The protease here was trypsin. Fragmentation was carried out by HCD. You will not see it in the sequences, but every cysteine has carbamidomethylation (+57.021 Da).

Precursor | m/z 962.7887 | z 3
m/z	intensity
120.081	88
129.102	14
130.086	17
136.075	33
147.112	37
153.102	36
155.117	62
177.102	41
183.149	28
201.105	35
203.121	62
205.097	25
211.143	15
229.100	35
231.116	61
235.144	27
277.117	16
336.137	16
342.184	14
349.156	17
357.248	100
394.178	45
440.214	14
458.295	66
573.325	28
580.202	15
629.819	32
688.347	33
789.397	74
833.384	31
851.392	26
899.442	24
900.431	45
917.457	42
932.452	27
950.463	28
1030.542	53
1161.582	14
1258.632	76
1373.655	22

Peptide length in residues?
26 amino acid residues.

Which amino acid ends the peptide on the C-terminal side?
Lysine, written K.

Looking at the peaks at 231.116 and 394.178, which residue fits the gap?
Taking the difference yields 163.062, in agreement with tyrosine (Y), residue mass 163.063.

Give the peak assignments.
[(147.112, "y1 +K"), (357.248, "y3 +PI"), (458.295, "y4 +T"), (573.325, "y5 +D"), (688.347, "y6 +D"), (789.397, "y7 +T"), (917.457, "y8 +Q"), (1030.542, "y9 +L"), (1161.582, "y10 +M"), (1258.632, "y11 +P"), (629.819, "y11 2+"), (1373.655, "y12 +D"), (231.116, "b2 +VM"), (394.178, "b3 +Y"), (851.392, "b8"), (950.463, "b9 +V"), (129.102, "y1-H2O"), (130.086, "y1-NH3"), (899.442, "y8-H2O"), (900.431, "y8-NH3"), (833.384, "b8-H2O"), (932.452, "b9-H2O"), (203.121, "a2"), (177.102, "GF-CO internal"), (183.149, "PI-CO internal"), (201.105, "PM-CO internal"), (205.097, "GF internal"), (211.143, "PI internal"), (229.100, "PM internal"), (277.117, "FE internal"), (336.137, "MGF internal"), (342.184, "PML internal"), (120.081, "F immonium"), (136.075, "Y immonium")]

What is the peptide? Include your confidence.
VMYVEGTAVVMGFEDPMLQTDDTPIK
Confidence in the match: 0.99
Other candidates: none

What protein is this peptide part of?
Ubiquitin carboxyl-terminal hydrolase MINDY-3 (MINDY3, Q9H8M7), residues 397 to 422.

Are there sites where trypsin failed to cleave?
None present.